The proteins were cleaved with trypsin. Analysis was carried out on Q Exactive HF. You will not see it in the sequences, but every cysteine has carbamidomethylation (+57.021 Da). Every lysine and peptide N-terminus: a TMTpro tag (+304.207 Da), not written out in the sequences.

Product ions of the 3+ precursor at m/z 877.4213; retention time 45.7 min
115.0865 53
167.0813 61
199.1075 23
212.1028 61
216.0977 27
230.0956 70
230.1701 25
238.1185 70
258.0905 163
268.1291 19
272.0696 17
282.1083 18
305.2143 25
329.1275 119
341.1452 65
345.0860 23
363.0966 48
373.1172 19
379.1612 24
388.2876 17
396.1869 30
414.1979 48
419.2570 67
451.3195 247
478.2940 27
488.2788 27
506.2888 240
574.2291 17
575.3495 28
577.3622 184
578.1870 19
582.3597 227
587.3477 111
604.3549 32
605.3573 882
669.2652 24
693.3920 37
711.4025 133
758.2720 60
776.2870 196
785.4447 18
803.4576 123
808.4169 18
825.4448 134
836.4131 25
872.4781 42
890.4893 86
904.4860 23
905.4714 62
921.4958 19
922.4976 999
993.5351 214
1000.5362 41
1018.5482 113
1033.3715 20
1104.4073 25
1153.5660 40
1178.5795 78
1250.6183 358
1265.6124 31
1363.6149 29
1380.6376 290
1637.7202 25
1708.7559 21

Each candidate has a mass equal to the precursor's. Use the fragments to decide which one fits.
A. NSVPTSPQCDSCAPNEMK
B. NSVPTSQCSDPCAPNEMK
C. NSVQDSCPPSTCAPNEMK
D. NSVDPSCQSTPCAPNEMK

NSVPTSQCSDPCAPNEMK, listed as B.

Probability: 99%
Identified fragments:
m/z 451.3195: y1
m/z 582.3597: y2
m/z 711.4025: y3
m/z 825.4448: y4
m/z 922.4976: y5
m/z 993.5351: y6
m/z 1153.5660: y7
m/z 1250.6183: y8
m/z 419.2570: b1
m/z 506.2888: b2
m/z 605.3573: b3
m/z 803.4576: b5
m/z 890.4893: b6
m/z 1018.5482: b7
m/z 1178.5795: b8
m/z 1265.6124: b9
m/z 1380.6376: b10
m/z 1637.7202: b12
m/z 1708.7559: b13
m/z 693.3920: y3-H2O
m/z 808.4169: y4-NH3
m/z 904.4860: y5-H2O
m/z 905.4714: y5-NH3
m/z 488.2788: b2-H2O
m/z 587.3477: b3-H2O
m/z 785.4447: b5-H2O
m/z 872.4781: b6-H2O
m/z 1000.5362: b7-H2O
m/z 1363.6149: b10-NH3
m/z 478.2940: a2
m/z 577.3622: a3
m/z 199.1075: int. PT
m/z 212.1028: int. PN
m/z 216.0977: int. SQ
m/z 230.0956: int. PC-CO
m/z 258.0905: int. PC
m/z 329.1275: int. PCA
m/z 341.1452: int. PNE
m/z 345.0860: int. CSD-H2O
m/z 363.0966: int. CSD
m/z 373.1172: int. DPC
m/z 414.1979: int. PTSQ
m/z 574.2291: int. PTSQC
m/z 669.2652: int. PCAPNE
m/z 305.2143: cleaved tag